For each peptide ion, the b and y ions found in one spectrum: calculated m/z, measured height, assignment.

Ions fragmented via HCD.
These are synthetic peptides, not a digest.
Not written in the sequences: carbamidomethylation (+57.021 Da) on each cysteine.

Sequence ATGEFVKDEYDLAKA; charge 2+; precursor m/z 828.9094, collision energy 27
(173.092,0.13) b2
(218.150,1.00) y2
(230.114,0.02) b3
(289.187,0.40) y3
(359.156,0.23) b4
(402.271,0.38) y4
(506.225,0.20) b5
(517.298,0.08) y5
(526.767,0.02) y9(2+)
(605.293,0.23) b6
(628.278,0.32) b11(2+)
(649.835,0.19) y11(2+)
(680.361,0.12) y6
(684.820,0.11) b12(2+)
(714.356,0.06) y12(2+)
(720.338,0.05) b13(2+)
(733.388,0.07) b7
(742.867,0.35) y13(2+)
(784.386,0.11) b14(2+)
(793.391,0.42) y14(2+)
(809.404,0.11) y7
(848.415,0.15) b8
(924.431,0.25) y8
(977.457,0.12) b9
(1052.526,0.48) y9
(1140.521,0.10) b10
(1151.594,0.23) y10
(1255.548,0.52) b11
(1298.663,0.17) y11
(1368.632,0.28) b12
(1439.669,0.62) b13
(1484.727,0.06) y13

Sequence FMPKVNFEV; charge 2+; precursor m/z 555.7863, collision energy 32
(118.086,0.22) y1
(247.129,0.03) y2
(279.116,0.19) b2
(394.197,0.02) y3
(416.732,0.10) y7(2+)
(508.240,0.02) y4
(603.332,0.02) b5
(607.309,0.01) y5
(717.375,0.09) b6
(735.404,0.05) y6
(832.456,1.00) y7
(864.444,0.06) b7
(963.497,0.03) y8
(993.486,0.03) b8

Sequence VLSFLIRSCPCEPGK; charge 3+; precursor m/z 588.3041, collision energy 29
(147.113,0.04) y1
(204.134,0.03) y2
(213.160,0.18) b2
(300.192,0.02) b3
(301.187,0.32) y3
(430.230,0.01) y4
(545.742,0.02) y9(2+)
(602.284,0.07) y10(2+)
(658.826,0.11) y11(2+)
(687.313,0.06) y6
(732.360,0.12) y12(2+)
(775.876,1.00) y13(2+)
(832.418,0.17) y14(2+)
(934.376,0.01) y8
(1090.477,0.01) y9

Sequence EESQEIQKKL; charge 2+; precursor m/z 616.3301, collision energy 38
(132.102,0.09) y1
(259.092,0.58) b2
(260.197,1.00) y2
(388.292,0.75) y3
(474.183,0.13) b4
(487.287,0.15) y8(2+)
(516.350,0.40) y4
(550.783,0.12) b9(2+)
(551.809,0.03) y9(2+)
(603.226,0.11) b5
(629.434,0.33) y5
(716.310,0.03) b6
(758.477,0.38) y6
(886.536,0.09) y7
(973.568,0.42) y8

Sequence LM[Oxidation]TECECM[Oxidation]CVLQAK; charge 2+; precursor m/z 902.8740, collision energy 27
(147.113,0.21) y1
(218.150,0.70) y2
(261.127,0.98) b2
(346.208,0.62) y3
(362.174,0.31) b3
(459.293,0.80) y4
(491.217,0.25) b4
(558.361,0.16) y5
(651.248,0.08) b5
(657.769,0.23) y10(2+)
(718.392,0.27) y6
(772.814,0.22) y12(2+)
(780.290,0.10) b6
(846.332,0.14) y13(2+)
(865.427,0.21) y7
(940.321,0.04) b7
(1025.458,0.53) y8
(1087.356,0.02) b8
(1154.500,0.46) y9
(1247.387,0.08) b9
(1314.531,0.91) y10
(1346.455,0.15) b10
(1443.573,0.33) y11
(1459.539,0.09) b11
(1544.621,1.00) y12
(1587.598,0.03) b12

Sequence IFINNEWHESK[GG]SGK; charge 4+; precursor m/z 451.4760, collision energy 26
(147.113,0.05) y1
(204.134,0.05) y2
(261.160,0.37) b2
(291.166,0.10) y3
(358.177,0.01) y8(3+)
(374.244,0.05) b3
(443.723,0.10) y7(2+)
(488.287,0.06) b4
(514.915,0.13) y12(3+)
(527.759,0.03) b8(2+)
(533.304,0.02) y4
(536.762,0.36) y8(2+)
(563.938,0.09) y13(3+)
(592.280,0.09) b9(2+)
(601.283,0.15) y9(2+)
(602.330,0.08) b5
(620.336,0.09) y5
(658.305,0.36) y10(2+)
(715.326,1.00) y11(2+)
(749.379,0.10) y6
(771.868,0.11) y12(2+)
(886.438,0.09) y7
(1072.517,0.02) y8

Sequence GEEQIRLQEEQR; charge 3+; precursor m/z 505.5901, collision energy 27
(175.119,0.01) y1
(187.071,0.22) b2
(303.178,0.06) y2
(316.114,0.03) b3
(432.220,0.03) y3
(444.173,0.02) b4
(479.757,0.27) y7(2+)
(536.299,0.29) y8(2+)
(561.263,0.08) y4
(600.328,0.38) y9(2+)
(664.849,1.00) y10(2+)
(689.321,0.03) y5
(802.405,0.03) y6

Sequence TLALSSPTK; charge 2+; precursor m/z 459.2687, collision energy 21
(215.139,0.39) b2
(286.176,0.13) b3
(345.213,0.02) y3
(352.203,0.01) y7(2+)
(399.260,0.02) b4
(408.745,0.02) y8(2+)
(432.245,0.03) y4
(519.277,0.15) y5
(632.361,0.18) y6
(703.398,1.00) y7
(816.483,0.02) y8